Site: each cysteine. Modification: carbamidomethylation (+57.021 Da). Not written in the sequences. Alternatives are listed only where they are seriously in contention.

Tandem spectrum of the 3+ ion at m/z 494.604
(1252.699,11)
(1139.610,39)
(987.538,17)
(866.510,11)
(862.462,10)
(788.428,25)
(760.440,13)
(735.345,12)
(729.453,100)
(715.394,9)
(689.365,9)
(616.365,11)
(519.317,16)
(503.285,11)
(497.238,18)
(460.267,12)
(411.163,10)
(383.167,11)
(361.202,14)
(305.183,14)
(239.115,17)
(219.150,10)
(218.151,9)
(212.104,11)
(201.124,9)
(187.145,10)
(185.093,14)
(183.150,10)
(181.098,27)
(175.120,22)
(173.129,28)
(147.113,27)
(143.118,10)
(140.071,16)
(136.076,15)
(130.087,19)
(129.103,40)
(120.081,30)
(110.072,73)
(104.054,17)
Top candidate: QTLGDTHPLTLSAK
Probability correct: 99%
Mods: none; Molecular formula: C64H108N18O22; Monoisotopic mass: 1480.7886 Da; Bonds covered: 8 of 13; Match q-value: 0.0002; From protein: NB-ARC domain protein (SRIMR7_12925, A0ABY3YYC4); Taxon: Streptomyces rimosus
Annotated peaks:
- immonium H, 110.072
- y1-H2O, 129.103
- y1-NH3, 130.087
- y1, 147.113
- y2-NH3, 201.124
- b2-H2O, 212.104
- y2, 218.151
- int TH, 239.115
- y3, 305.183
- int GDTH, 411.163
- b5-H2O, 497.238
- y5, 519.317
- y7, 729.453
- b7-H2O, 735.345
- y8, 866.510
- y11, 1139.610
- y12, 1252.699

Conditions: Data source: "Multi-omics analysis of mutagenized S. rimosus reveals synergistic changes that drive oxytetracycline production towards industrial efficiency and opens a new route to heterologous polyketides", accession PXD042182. Sample species: Streptomyces rimosus subsp. rimosus. The sample: material: cells. The sample was digested using trypsin. Source instrument: Q Exactive HF. Fragments with a clear isotope pattern were recalculated as singly charged ions.